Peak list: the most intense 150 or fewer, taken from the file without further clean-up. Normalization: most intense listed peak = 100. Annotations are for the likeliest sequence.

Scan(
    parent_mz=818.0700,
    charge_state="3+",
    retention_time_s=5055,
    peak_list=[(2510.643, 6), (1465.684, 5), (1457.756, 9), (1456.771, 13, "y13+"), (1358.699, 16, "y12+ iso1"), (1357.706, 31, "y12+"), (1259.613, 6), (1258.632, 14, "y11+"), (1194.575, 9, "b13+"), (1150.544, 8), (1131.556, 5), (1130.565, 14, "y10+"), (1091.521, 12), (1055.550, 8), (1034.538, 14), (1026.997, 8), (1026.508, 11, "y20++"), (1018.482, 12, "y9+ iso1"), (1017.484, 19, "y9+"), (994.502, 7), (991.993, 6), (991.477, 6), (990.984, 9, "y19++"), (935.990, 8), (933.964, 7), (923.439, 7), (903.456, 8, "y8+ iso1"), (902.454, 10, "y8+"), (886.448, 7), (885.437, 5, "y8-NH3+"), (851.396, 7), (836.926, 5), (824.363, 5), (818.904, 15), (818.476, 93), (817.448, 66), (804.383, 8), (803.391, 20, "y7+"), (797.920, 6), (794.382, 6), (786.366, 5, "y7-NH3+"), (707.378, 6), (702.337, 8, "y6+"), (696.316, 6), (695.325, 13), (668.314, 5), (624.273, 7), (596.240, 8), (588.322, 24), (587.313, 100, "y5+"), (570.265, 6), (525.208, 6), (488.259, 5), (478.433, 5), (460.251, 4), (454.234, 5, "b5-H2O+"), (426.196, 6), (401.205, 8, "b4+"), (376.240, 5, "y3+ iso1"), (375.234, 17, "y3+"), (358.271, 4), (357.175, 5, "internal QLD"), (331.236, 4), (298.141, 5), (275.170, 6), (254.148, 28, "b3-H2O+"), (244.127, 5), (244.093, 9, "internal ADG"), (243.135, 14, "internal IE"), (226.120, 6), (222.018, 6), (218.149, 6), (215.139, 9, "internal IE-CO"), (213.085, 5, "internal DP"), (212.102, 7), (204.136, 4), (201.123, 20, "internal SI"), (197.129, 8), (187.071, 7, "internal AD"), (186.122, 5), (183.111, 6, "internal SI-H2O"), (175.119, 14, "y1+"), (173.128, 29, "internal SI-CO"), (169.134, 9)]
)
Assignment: ASIEADGGSAHVVQLDVTDPDSIR
Assignment confidence: 99%
Formula: C102H166N30O40
Theoretical neutral mass: 2451.1878 Da
Precursor error: +0.2 ppm
Share of listed intensity explained: 49%
Bonds covered: 13 of 23
Species: Cupriavidus metallidurans
Order taken from the database: A1-E4, D6-H11, P20-D21, S22-I23

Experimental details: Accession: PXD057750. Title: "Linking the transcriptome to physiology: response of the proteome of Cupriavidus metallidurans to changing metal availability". The sample derives from Cupriavidus metallidurans CH34. Experimental condition: medium: Tris-buffered mineral salt medium with sodium gluconate. The proteins underwent trypsin digestion. The measurements used Orbitrap Exploris 480 as the mass spectrometer and HCD for fragmentation.